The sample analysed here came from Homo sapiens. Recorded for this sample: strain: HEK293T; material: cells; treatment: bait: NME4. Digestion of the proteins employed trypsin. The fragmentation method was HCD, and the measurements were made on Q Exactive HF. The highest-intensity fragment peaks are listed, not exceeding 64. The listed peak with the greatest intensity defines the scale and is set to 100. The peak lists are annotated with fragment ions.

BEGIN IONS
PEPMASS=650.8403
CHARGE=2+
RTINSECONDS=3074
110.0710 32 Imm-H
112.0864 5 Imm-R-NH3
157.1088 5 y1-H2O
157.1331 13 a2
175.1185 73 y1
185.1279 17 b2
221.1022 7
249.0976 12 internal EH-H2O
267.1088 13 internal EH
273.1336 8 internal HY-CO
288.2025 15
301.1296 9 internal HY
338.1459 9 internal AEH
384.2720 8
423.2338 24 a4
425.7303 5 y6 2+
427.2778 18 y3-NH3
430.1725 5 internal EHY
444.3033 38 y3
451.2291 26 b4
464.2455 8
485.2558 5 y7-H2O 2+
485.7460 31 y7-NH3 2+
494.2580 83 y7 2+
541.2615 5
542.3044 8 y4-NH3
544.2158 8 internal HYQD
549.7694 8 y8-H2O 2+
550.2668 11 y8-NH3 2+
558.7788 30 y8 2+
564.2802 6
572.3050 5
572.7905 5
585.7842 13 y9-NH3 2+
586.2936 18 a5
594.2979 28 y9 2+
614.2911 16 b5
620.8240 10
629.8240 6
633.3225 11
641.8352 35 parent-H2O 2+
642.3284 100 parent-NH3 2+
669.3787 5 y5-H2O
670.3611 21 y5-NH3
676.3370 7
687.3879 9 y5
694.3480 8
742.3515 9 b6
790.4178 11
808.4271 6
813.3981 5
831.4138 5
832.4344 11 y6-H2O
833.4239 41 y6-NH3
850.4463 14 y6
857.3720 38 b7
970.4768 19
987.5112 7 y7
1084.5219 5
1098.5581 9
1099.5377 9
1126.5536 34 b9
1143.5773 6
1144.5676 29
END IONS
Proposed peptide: LAEHYQDLRR
Reliability: 99%
Not ruled out: none found
Modifications: none | Elemental formula: C56H89N19O17 | Share of listed intensity explained: 81% | Source protein: Nucleoside diphosphate kinase, mitochondrial (NME4, O00746) | Location: 81-90 | Taxon: Homo sapiens | Measured neutral mass: 1299.666 Da